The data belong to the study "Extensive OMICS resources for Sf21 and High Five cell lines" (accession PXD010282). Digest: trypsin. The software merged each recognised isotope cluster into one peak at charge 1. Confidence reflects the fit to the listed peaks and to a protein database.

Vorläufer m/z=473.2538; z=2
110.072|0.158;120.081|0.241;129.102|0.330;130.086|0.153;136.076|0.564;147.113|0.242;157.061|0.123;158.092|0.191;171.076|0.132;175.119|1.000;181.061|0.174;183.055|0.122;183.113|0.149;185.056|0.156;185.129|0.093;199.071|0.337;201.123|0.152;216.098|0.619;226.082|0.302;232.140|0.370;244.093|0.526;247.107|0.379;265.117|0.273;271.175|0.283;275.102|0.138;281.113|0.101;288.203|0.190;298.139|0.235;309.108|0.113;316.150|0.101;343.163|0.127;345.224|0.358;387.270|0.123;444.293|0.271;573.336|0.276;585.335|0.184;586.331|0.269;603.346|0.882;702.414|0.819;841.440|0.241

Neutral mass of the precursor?
The value is 944.493 Da, the product of (m/z − 1.00728) and 2.

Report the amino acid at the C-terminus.
Arginine (R)

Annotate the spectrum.
175.119 -> y1, 603.346 -> y5, 702.414 -> y6, 216.098 -> a2, 244.093 -> b2, 226.082 -> b2-H2O, 271.175 -> y2-NH3, 298.139 -> int(VES-H2O), 158.092 -> y1-NH3, 288.203 -> y2, 585.335 -> y5-H2O, 343.163 -> b3, 387.270 -> y3, 316.150 -> int(VES)

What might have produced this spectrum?
NEVESVIR - almost certain, 98%

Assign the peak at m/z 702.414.
It is y6 at m/z 702.414: the last 6 residues (VESVIR), charge 1+.